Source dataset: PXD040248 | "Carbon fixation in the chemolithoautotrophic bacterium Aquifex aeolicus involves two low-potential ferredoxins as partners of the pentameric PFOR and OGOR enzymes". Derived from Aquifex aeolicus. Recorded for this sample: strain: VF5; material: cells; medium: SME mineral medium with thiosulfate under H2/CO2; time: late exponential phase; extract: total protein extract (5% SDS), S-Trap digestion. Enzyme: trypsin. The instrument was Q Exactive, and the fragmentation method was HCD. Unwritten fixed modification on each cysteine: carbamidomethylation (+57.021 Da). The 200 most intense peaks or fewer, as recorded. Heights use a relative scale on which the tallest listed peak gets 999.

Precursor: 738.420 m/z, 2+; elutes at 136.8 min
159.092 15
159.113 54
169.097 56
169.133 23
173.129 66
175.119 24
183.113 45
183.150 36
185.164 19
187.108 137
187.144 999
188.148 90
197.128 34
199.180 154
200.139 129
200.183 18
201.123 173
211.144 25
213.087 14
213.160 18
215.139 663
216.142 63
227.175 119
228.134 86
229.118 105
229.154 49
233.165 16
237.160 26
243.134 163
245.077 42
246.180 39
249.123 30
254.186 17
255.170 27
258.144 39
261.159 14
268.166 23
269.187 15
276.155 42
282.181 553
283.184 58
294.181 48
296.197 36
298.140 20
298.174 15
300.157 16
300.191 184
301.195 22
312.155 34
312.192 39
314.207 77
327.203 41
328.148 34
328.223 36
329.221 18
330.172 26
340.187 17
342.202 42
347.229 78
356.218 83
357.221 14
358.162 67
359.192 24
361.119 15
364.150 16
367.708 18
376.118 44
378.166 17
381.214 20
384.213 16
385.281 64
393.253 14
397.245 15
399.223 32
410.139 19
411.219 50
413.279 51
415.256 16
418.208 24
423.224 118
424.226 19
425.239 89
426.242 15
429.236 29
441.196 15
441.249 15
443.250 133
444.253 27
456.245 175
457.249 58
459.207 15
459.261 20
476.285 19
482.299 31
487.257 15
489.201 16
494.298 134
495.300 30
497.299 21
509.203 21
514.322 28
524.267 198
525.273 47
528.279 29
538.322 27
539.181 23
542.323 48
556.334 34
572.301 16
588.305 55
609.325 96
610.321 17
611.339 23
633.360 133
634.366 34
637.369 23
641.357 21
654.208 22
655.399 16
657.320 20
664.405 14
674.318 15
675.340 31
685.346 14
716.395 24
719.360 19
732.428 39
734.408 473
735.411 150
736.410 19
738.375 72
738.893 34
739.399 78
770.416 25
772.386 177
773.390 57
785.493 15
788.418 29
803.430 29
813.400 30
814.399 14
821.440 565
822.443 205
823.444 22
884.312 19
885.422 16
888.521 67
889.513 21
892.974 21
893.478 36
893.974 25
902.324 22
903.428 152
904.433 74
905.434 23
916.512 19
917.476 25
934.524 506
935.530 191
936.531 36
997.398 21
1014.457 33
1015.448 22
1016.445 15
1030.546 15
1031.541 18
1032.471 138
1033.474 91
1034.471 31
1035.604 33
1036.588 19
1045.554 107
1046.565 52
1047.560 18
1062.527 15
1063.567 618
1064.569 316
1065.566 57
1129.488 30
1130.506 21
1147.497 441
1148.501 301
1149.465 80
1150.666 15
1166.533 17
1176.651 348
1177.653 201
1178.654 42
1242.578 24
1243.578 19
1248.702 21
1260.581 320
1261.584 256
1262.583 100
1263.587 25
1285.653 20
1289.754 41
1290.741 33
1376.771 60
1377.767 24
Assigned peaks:
276.155  y2 +EK
423.224  y3 +F
524.267  y4 +T
734.408  y6 +PI
367.708  y6^2
821.440  y7 +S
411.219  y7^2
934.524  y8 +L
1063.567  y9 +E
1176.651  y10 +L
1376.771  y12 +SL
187.108  b2 +VS
300.191  b3 +L
413.279  b4 +L
542.323  b5 +E
655.399  b6 +L
258.144  y2-H2O
716.395  y6-H2O
359.192  y6-NH3^2
803.430  y7-H2O
916.512  y8-H2O
1045.554  y9-H2O
169.097  b2-H2O
282.181  b3-H2O
1035.604  b10-H2O
159.113  a2
385.281  a4
514.322  a5
294.181  int(PIT-H2O)
296.197  int(SLL-H2O)
298.174  int(LSP)
312.192  int(PIT)
314.207  int(SLL)
356.218  int(LLE)
378.166  int(TFE)
399.223  int(SPIT)
459.261  int(PITF)
588.305  int(PITFE)
283.184  b3-H2O+i
301.195  b3+i
357.221  int(LLE)+i
424.226  y3+i
525.273  y4+i
735.411  y6+i
736.410  y6+2i
822.443  y7+i
823.444  y7+2i
935.530  y8+i
936.531  y8+2i
1046.565  y9-H2O+i
1047.560  y9-H2O+2i
1064.569  y9+i
1065.566  y9+2i
1177.653  y10+i
1178.654  y10+2i
1377.767  y12+i
ID: VSLLELSPITFEK
Confidence: very strong
Mods: none
Elemental formula: C69H114N14O21
Monoisotopic mass: 1474.8283 Da
Intensity explained: 42%
Cleavages seen: 10 of 12
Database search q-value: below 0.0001
Organism: Aquifex aeolicus
Observed mass: 1474.825 Da
Likely co-fragmented peptide: TLIDEMYDFTVK (2+), giving b2 215.139, y2 246.180, b3 328.223, y3 347.229, b4 443.250, y4 494.298, y5 609.325, y6 772.386, y7 903.428, y8 1032.471, y9 1147.497, y10 1260.581